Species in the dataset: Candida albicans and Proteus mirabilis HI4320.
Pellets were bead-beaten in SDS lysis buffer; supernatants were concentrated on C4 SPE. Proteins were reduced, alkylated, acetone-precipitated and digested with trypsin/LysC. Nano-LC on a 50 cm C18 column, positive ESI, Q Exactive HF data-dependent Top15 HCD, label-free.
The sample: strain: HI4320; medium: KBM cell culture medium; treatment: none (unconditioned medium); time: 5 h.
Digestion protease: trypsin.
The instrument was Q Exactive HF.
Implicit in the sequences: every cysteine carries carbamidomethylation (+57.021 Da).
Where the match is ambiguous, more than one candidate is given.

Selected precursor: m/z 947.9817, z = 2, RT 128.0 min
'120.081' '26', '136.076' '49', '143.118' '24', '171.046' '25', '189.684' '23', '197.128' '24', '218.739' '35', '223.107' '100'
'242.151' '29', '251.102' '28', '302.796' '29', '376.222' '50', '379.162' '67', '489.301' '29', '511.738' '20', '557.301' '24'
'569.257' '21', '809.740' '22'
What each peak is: y3 = 376.22; y4 = 489.30; b2 = 251.10; b3 = 379.16; a2 = 223.11; int. QL = 242.15; immonium Y = 136.08
Ranked matches: {"SYQLQMGDQIEIITQK": "likely"}
Precursor neutral mass: 1893.949 Da